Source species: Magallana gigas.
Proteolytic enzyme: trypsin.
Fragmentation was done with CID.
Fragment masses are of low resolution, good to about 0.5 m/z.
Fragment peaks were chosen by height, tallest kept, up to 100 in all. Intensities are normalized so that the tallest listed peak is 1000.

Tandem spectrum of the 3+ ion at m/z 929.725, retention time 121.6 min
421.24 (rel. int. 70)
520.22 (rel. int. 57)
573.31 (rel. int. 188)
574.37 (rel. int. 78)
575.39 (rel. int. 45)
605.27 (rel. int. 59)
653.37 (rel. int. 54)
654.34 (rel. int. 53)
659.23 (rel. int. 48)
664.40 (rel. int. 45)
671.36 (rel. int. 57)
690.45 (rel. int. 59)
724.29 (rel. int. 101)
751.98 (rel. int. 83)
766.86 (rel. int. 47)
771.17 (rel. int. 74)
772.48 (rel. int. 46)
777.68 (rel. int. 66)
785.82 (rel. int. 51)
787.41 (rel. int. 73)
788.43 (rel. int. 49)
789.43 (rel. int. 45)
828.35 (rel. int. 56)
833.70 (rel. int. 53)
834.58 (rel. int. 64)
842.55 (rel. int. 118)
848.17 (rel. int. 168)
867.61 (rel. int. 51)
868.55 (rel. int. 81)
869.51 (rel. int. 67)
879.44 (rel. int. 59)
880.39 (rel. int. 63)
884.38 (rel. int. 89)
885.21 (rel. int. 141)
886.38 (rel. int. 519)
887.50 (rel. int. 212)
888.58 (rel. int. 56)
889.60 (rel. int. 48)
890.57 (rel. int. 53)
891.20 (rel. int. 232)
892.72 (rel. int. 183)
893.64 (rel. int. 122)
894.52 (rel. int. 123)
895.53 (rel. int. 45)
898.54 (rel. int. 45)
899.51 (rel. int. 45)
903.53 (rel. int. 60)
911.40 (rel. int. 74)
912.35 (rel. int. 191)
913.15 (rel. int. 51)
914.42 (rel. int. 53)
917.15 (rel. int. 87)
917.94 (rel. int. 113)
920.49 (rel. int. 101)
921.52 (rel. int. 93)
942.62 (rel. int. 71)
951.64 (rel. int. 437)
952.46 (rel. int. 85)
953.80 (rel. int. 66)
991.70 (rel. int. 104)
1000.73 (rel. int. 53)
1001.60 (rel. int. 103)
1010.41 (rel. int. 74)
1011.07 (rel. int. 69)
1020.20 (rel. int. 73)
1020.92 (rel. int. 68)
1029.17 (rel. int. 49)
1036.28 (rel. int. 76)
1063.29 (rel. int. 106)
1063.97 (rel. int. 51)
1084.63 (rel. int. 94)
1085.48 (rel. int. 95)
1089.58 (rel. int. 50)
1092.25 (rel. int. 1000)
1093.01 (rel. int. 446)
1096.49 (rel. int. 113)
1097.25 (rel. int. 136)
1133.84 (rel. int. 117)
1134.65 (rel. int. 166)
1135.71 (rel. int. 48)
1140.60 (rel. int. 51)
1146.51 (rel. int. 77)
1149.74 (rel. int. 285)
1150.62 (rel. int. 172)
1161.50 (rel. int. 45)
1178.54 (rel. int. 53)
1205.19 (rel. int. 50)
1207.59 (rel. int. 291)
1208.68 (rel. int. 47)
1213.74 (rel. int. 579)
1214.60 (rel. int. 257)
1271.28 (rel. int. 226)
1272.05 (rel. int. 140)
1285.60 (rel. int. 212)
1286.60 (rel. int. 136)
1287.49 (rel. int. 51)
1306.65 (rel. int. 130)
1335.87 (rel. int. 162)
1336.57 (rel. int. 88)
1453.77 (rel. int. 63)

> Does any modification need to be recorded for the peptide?
Yes. To be listed: carbamidomethylation on C15.

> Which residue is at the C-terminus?
V (valine).

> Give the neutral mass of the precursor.
2786.153 Da, found by subtracting 1.00728 from the m/z and multiplying the difference by 3.

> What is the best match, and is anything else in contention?
HDNSEGFVPTSYIQC(cam)HFYDQDEV, probability 99%

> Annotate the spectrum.
605.27 y5, 951.64 y15^2, 787.41 b7, 886.38 b8, 1084.63 b10, 724.29 b13^2, 868.55 b15^2, 1010.41 b17^2, 1092.25 b18^2, 1149.74 b19^2, 1213.74 b20^2, 1271.28 b21^2, 1335.87 b22^2, 887.50 b8 13C

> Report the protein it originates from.
Formin-binding protein 1-like protein (A0A8W8KZG0), residues 574 to 596; number of other genes with the same peptide: 1.